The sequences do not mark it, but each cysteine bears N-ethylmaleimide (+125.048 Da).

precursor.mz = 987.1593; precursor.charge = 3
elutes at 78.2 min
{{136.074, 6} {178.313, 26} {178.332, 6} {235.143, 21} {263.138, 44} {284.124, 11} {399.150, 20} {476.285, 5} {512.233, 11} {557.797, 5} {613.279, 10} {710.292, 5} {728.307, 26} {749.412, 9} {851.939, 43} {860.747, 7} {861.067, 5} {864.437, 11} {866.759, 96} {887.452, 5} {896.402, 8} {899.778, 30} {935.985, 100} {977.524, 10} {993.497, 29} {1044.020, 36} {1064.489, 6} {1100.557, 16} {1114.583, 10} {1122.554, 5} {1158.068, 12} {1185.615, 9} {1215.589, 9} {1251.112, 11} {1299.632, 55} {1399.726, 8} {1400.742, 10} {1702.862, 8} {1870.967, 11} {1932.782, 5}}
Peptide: VYVPADDLTDPAPATTFAHLDATTTLSR
Match confidence: secure
Alternatives: none
Share of listed intensity explained: 85% | Cleavages seen: 17 of 27 | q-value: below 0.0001 | Observed mass: 2958.456 Da | Cleavage: one end was not made by the enzyme
Fragment ions: 136.07 imm(Y); 235.14 a(2); 263.14 b(2); 284.12 int. PAD; 399.15 int. PADD; 476.29 y(4); 512.23 int. PADDL; 557.80 y(10)++; 613.28 int. PADDLT; 749.41 y(7); 851.94 y(16)++; 864.44 y(8); 866.76 y(25)+++; 887.45 y(17)++; 899.78 y(26)+++; 935.99 y(18)++; 977.52 y(9); 993.50 y(19)++; 1044.02 y(20)++; 1100.56 y(21)++; 1114.58 y(10); 1158.07 y(22)++; 1185.62 y(11); 1215.59 y(23)++; 1251.11 y(24)++; 1299.63 y(25)++; 1702.86 y(16); 1870.97 y(18)

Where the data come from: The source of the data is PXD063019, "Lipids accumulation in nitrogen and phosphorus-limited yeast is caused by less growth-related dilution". The study covers Yarrowia lipolytica and Rhodotorula toruloides. The proteins were cleaved with trypsin. Precursor fragmentation: HCD.